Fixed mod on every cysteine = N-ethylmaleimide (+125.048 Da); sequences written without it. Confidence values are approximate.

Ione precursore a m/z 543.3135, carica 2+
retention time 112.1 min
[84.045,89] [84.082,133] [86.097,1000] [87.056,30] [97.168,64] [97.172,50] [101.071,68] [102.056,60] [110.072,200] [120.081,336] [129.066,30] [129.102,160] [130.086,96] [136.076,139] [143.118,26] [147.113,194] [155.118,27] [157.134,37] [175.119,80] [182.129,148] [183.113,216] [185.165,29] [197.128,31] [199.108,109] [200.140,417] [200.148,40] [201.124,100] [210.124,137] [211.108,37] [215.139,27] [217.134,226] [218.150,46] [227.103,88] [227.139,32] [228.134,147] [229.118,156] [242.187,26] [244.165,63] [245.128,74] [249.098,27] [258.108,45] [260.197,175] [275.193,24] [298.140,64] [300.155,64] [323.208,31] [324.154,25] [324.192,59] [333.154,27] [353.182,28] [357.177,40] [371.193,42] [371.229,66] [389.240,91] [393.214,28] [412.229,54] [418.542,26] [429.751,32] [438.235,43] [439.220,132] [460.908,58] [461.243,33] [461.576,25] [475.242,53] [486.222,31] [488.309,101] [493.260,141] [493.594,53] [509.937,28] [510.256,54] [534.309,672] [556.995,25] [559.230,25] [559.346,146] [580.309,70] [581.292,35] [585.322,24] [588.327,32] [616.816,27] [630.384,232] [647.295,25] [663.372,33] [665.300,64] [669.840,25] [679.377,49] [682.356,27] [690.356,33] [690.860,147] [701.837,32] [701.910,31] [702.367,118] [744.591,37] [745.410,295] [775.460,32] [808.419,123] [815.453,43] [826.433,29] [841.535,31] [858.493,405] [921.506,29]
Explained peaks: imm. L/I = 86.097 | p-H2O²⁺ = 534.309 | a2 = 200.140 | y8 = 858.493 | y7 = 745.410 | y6 = 630.384 | y1 = 147.113 | y2 = 260.197 | y1-H2O = 129.102 | int LD = 229.118 | b2 = 228.134 | y5 = 559.346 | b2-H2O = 210.124 | imm. K-NH3 = 84.082 | b4-NH3 = 439.220 | b8-H2O = 808.419 | y4 = 488.309 | int LD-CO = 201.124 | y1-NH3 = 130.086 | y3 = 389.240 | imm. E-H2O = 84.045 | b6-H2O = 580.309 | a1 = 101.071 | y3-H2O = 371.229 | int LDA = 300.155 | imm. E = 102.056 | b3-NH3 = 324.192 | b5-NH3 = 510.256 | b7-H2O = 679.377 | int DAA = 258.108 | b4-H2O = 438.235 | int LDAA = 371.193 | int DAAV = 357.177 | b2-NH3 = 211.108 | b6-NH3 = 581.292 | y8²⁺ = 429.751 | b3-H2O = 323.208 | b8 = 826.433 | b9-H2O = 921.506 | y2-H2O = 242.187
Best hit: QVLDAAVELK [0.99]
PTMs: none | Elemental formula: C48H84N12O16 | Monoisotopic mass: 1084.6128 Da | Mass error: -0.3 ppm | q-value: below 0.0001 | From protein: Transport and Golgi organization protein 1 (Tango1, Q9VMA7) | Position in protein: 382-391 | Order not shown by the fragments: Q1-V2

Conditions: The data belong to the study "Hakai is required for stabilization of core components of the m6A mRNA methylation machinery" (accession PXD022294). Derived from Drosophila melanogaster. Sample conditions: strain: S2R+; material: cells; genotype: control knockdown (lacZ dsRNA). Digested with trypsin. Spectra from Q Exactive Plus, fragmentation method HCD.